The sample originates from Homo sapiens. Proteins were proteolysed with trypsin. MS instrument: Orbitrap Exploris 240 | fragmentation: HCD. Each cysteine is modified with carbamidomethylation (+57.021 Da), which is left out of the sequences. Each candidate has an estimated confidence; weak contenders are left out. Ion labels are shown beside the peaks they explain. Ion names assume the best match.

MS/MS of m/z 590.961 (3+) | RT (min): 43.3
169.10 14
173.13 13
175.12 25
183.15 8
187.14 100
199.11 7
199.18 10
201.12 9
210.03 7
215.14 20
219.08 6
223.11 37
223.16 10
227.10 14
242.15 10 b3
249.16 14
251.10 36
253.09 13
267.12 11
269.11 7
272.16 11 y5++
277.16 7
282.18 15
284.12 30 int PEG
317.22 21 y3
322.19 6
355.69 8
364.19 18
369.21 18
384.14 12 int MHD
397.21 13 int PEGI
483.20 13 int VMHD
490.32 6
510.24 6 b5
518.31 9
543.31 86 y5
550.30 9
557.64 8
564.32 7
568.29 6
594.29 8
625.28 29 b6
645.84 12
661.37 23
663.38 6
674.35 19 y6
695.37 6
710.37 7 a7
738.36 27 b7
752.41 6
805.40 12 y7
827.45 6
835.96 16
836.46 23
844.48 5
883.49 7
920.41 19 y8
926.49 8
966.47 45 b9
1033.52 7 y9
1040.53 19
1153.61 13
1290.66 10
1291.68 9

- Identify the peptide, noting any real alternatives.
  AAVMHDILDMMPEGIK
Match confidence: 99%

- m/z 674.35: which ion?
  Identity of m/z 674.35: y6 - the last 6 residues (MPEGIK), charge 1+.

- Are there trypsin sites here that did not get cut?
  Zero.

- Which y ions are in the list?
  y3, y5, y6, y7, y8 and y9.